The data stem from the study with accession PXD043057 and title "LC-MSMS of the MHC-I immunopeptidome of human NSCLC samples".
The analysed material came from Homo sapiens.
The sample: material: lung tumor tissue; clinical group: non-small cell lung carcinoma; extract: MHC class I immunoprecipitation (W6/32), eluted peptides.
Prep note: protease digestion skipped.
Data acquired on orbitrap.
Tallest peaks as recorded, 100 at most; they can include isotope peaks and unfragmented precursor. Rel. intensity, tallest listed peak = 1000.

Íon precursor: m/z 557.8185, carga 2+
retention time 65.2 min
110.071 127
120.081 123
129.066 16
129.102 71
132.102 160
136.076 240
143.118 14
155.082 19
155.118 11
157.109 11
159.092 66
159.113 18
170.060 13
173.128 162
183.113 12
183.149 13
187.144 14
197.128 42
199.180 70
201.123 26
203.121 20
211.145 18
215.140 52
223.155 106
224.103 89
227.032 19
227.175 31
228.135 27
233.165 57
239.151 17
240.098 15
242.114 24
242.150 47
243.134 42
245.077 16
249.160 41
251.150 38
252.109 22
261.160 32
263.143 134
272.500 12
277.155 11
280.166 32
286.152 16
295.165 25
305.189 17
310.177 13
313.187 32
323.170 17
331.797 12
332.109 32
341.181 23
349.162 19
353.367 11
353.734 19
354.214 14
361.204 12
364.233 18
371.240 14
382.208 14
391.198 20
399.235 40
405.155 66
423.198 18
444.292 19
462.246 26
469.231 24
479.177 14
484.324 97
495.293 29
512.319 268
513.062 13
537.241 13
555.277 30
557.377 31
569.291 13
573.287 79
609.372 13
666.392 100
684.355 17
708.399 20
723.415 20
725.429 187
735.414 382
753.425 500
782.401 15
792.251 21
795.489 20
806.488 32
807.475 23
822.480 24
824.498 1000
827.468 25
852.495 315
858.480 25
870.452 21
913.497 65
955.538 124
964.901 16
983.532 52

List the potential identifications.
RELLPGSVML (0.99)

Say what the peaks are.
{"132.102": "y1", "263.143": "y2", "286.152": "b2", "399.235": "b3", "512.319": "b4", "609.372": "b5", "305.189": "b5++", "666.392": "b6", "753.425": "b7", "852.495": "b8", "983.532": "b9", "382.208": "b3-NH3", "495.293": "b4-NH3", "735.414": "b7-H2O", "371.240": "a3", "484.324": "a4", "725.429": "a7", "824.498": "a8", "955.538": "a9", "224.103": "int(PGS-H2O)", "242.114": "int(PGS)", "341.181": "int(PGSV)"}

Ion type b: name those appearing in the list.
b2, b3, b4, b5, b6, b7, b8 and b9.

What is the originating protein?
Interferon-induced 35 kDa protein (IFI35, P80217), residues 172 to 181.

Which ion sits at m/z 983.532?
The signal at m/z 983.532 is annotated b9: the first 9 residues (RELLPGSVM), charge 1+.

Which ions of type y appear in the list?
y1 and y2.